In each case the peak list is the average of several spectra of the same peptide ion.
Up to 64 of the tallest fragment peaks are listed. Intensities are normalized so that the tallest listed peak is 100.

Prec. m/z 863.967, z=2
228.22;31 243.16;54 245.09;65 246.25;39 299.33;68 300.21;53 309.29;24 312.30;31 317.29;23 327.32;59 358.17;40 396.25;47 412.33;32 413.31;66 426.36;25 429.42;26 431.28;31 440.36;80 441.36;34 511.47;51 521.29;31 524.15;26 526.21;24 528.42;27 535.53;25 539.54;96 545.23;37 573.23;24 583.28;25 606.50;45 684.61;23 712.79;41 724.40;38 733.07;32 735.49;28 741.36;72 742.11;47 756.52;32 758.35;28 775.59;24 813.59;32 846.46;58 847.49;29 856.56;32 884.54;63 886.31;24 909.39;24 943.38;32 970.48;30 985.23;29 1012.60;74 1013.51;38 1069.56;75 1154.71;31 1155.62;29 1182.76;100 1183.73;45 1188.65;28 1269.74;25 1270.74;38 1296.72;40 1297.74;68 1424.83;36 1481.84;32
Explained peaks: 228.22 -> b2, 299.33 -> a3, 309.29 -> b3-H2O, 327.32 -> b3, 412.33 -> a4, 431.28 -> y4, 440.36 -> b4, 511.47 -> a5, 535.53 -> b11²⁺, 539.54 -> b5, 545.23 -> y5, 756.52 -> b7, 813.59 -> b8, 884.54 -> b9, 1012.60 -> b10, 1013.51 -> b10 iso1, 1069.56 -> b11, 1182.76 -> b12, 1183.73 -> b12 iso1, 1188.65 -> y12, 1296.72 -> b13, 1424.83 -> b14, 1481.84 -> b15
Interpretation: KVVIVGC[Carbamidomethyl]GAQGLNQGLN (confident)
Mods: carbamidomethylation on C7 | Calculated mass: 1725.9196 Da | Organism: Escherichia coli

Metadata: Sample organism: Escherichia coli. The data were collected using HCD fragmentation. The fragment scans are low resolution (about ±0.5 m/z).